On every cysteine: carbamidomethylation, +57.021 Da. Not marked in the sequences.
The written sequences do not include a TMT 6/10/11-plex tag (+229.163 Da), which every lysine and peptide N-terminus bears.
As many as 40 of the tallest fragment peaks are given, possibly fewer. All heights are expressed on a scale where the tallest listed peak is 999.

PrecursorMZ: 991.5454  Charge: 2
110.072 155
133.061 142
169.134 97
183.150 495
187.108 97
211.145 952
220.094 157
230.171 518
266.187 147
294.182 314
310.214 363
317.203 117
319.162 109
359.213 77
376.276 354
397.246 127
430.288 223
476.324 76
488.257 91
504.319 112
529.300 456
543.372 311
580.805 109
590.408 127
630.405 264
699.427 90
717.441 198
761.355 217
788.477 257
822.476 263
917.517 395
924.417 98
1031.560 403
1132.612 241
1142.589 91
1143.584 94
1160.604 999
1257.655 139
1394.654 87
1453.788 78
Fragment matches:
133.06 → y1
220.09 → y2
319.16 → y3
529.30 → y5
822.48 → y8
317.20 → b1
430.29 → b2
543.37 → b3
630.41 → b4
717.44 → b5
788.48 → b6
917.52 → b7
1031.56 → b8
1160.60 → b9
1257.66 → b10
1453.79 → b12
699.43 → b5-H2O
1142.59 → b9-H2O
1143.58 → b9-NH3
1132.61 → a9
183.15 → int. PL-CO
187.11 → int. VS
211.15 → int. PL
294.18 → int. PPV
310.21 → int. VPL
397.25 → int. PLVS
504.32 → int. PPVPL
230.17 → tag ion
Call: SLLSSAENEPPVPLVSN (90%)
Calculated monoisotopic mass: 1981.0571 Da | Precursor error: +9.7 ppm | Explained intensity: 83% | Protein match: Carbonic anhydrase 3 (CA3, P07451) | Termini: one end was not made by the enzyme | Residues the ladder does not order: P11-V12, P13-L14

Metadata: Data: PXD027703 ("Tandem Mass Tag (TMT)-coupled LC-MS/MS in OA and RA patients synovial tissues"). Derived from Homo sapiens. Protease for the digest: trypsin. For these measurements the instrument was Q Exactive and fragmentation was done by HCD.